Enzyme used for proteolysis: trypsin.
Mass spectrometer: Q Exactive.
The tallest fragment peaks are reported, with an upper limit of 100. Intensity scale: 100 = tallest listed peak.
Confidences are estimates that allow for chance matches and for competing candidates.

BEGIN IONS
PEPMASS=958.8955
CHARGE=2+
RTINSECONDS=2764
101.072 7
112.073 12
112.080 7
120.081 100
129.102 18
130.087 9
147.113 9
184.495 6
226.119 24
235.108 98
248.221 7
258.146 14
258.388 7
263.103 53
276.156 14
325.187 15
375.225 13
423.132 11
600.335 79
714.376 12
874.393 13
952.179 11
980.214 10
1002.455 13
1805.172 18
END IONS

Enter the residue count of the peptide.
It contains 15 residues.

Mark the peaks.
y1 +K = 147.113 | y2 +E = 276.156 | y3 +V = 375.225 | y5 +PQ = 600.335 | y6 +N = 714.376 | y7 +C(cam) = 874.393 | y8 +Q = 1002.455 | b2 +DF = 263.103 | y1-H2O = 129.102 | y1-NH3 = 130.087 | y2-H2O = 258.146 | a2 = 235.108 | int(PQ) = 226.119 | int(PQV) = 325.187 | int(FDC(cam)) = 423.132 | imm Q = 101.072 | imm F = 120.081

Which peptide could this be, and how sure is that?
DFFDC(cam)TEQC(cam)NPQVEK
Confidence in the match: 99%

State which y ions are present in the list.
y1, y2, y3, y5, y6, y7 and y8.